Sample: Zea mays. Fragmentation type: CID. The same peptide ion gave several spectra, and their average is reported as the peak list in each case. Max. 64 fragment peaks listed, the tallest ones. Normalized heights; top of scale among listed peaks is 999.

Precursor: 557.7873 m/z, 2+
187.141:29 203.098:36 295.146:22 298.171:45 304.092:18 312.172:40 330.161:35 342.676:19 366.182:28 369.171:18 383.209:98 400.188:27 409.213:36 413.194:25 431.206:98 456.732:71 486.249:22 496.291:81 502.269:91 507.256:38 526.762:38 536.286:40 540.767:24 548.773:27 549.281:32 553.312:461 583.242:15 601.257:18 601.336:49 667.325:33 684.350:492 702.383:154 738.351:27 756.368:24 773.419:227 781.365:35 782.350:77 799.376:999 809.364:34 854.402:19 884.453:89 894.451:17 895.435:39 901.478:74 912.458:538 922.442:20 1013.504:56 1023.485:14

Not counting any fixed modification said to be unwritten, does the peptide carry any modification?
Negative.

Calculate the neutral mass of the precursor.
1113.560 Da, where the mass equals 2 times (m/z − 1.00728).

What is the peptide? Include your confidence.
#1 TTIDMGLAHR - near certain

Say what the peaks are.
b2 203.10; y2-NH3 295.15; b3-H2O 298.17; int(DMG) 304.09; y2 312.17; int(TID) 330.16; y6++ 342.68; y3-NH3 366.18; y3 383.21; y7++ 400.19; b4-H2O 413.19; b4 431.21; y8++ 456.73; y4 496.29; y9++ 507.26; y5-NH3 536.29; p-H2O++ 548.77; p-H2O++ M+1 549.28; y5 553.31; b6-H2O 601.26; y6-NH3 667.33; y6 684.35; y7-H2O 781.37; y7-NH3 782.35; y7 799.38; y8-H2O 894.45; y8-NH3 895.44; y8 912.46; y9 1013.50

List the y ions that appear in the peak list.
y2, y3, y4, y5, y6, y7, y8 and y9.

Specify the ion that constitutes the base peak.
For m/z 799.376, the assignment is y7: the last 7 residues (DMGLAHR), charge 1+.